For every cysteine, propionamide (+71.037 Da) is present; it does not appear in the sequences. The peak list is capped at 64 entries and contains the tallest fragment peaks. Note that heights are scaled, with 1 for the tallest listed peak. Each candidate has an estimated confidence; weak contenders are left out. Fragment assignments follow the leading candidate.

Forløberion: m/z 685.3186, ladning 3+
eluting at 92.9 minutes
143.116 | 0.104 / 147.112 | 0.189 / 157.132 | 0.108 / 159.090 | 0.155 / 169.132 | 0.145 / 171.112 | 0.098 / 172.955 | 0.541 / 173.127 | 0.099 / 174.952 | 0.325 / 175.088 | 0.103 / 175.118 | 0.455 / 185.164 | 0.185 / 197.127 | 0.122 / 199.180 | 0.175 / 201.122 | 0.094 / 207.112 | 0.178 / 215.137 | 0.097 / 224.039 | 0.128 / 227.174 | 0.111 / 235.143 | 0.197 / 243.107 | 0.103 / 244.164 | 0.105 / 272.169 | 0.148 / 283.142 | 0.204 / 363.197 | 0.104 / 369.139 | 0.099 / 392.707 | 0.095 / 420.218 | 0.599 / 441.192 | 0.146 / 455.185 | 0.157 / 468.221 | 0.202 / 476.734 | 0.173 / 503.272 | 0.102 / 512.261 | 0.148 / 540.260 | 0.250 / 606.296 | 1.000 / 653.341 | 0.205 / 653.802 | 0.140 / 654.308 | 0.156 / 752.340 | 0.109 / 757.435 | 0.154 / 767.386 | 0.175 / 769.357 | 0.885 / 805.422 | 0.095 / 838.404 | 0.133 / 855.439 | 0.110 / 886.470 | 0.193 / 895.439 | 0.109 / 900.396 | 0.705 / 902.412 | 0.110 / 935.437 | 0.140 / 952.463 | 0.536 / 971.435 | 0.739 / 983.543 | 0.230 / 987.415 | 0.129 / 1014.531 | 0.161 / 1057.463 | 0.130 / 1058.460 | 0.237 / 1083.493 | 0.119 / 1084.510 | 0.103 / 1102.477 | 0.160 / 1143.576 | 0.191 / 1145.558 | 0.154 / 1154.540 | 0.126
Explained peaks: W immonium at 159.09, a(2) at 175.09, y(1) at 175.12, internal NQ at 243.11, y(3) at 363.20, y(4) at 420.22, b(4) at 441.19, b(9)-NH3++ at 468.22, b(9)++ at 476.73, a(5) at 512.26, b(5) at 540.26, y(5) at 606.30, b(6) at 653.34, y(6)-NH3 at 752.34, b(7) at 767.39, y(6) at 769.36, b(8) at 895.44, y(7) at 900.40, b(9)-NH3 at 935.44, b(9) at 952.46, y(8) at 971.44, b(10) at 1083.49, y(9) at 1102.48, b(11) at 1154.54
Potential peptides: {"AMTHVINQGMAMYWGTSR": "secure"}
Intensity explained: 54% | Cleavages seen: 13 of 17 | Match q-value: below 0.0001 | Observed mass: 2052.934 Da

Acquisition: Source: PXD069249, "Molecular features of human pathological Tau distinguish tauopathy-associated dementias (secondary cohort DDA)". The material is from Homo sapiens. Recorded for this sample: material: brain tissue, Brodmann area 39; extract: sarkosyl-insoluble fraction; clinical group: corticobasal degeneration. Digested with trypsin. Fragmentation was carried out by HCD, with Q Exactive HF as the instrument.